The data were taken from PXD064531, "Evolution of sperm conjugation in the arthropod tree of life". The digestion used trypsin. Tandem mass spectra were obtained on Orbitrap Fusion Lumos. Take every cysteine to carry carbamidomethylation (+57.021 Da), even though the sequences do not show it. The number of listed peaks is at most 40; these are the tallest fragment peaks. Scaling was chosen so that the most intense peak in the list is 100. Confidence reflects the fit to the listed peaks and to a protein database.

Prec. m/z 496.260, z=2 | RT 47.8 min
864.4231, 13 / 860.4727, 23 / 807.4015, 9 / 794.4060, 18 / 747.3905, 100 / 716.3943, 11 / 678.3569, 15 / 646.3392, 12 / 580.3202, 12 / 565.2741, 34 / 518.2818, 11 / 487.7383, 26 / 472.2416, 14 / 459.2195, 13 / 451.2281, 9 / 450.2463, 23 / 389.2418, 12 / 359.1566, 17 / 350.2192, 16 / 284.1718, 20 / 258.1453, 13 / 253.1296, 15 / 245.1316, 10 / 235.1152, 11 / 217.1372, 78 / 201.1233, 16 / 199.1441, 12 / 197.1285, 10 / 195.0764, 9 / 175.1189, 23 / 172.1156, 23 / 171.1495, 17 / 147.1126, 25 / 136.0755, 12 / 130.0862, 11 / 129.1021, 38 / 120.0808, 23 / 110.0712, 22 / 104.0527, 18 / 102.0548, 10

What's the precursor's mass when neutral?
Using (m/z − 1.00728) × 2, the mass is 990.505 Da.

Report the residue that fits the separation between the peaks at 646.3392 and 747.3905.
Taking the difference yields 101.0513, in agreement with threonine (T), residue mass 101.0477.

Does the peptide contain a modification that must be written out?
None.

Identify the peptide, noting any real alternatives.
1) MITQELEK, 0.99

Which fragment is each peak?
102.0548,E immonium
104.0527,M immonium
129.1021,y1-H2O
130.0862,y1-NH3
147.1126,y1
217.1372,a2
245.1316,b2
258.1453,y2-H2O
359.1566,int TQE
389.2418,y3
472.2416,int ITQE
518.2818,y4
646.3392,y5
747.3905,y6
860.4727,y7